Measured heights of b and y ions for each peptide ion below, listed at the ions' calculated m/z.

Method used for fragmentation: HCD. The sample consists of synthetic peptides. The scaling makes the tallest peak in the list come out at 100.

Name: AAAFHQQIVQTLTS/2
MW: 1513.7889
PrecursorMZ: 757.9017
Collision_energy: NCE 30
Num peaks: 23
143.081 9 b(2)
207.098 42 y(2)
214.119 6 b(3)
320.182 2 y(3)
361.187 1 b(4)
377.685 8 b(7) 2+
421.229 6 y(4)
434.227 31 b(8) 2+
483.761 27 b(9) 2+
498.246 18 b(5)
547.791 36 b(10) 2+
549.288 7 y(5)
598.315 18 b(11) 2+
626.305 19 b(6)
648.356 2 y(6)
654.857 14 b(12) 2+
705.380 5 b(13) 2+
754.363 54 b(7)
867.447 100 b(8)
966.516 86 b(9)
1094.574 52 b(10)
1195.622 7 b(11)
1308.706 5 b(12)

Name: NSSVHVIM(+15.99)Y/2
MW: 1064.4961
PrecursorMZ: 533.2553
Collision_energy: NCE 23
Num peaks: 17
182.081 64 y(1)
202.082 37 b(2)
289.114 3 b(3)
329.117 80 y(2)
369.201 9 b(7) 2+
442.201 11 y(3)
442.718 100 b(8) 2+
476.234 9 y(8) 2+
525.242 16 b(5)
541.269 4 y(4)
624.310 28 b(6)
678.328 12 y(5)
737.394 78 b(7)
777.396 12 y(6)
864.428 56 y(7)
884.429 73 b(8)
951.460 14 y(8)

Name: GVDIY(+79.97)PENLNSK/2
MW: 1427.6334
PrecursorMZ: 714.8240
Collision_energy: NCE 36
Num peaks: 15
147.113 20 y(1)
157.097 26 b(2)
234.145 9 y(2)
272.124 55 b(3)
348.188 16 y(3)
385.208 3 b(4)
401.209 10 y(7) 2+
461.272 14 y(4)
522.724 3 y(8) 2+
575.315 24 y(5)
704.357 7 y(6)
801.410 100 y(7)
1044.440 29 y(8)
1157.524 3 y(9)
1272.551 2 y(10)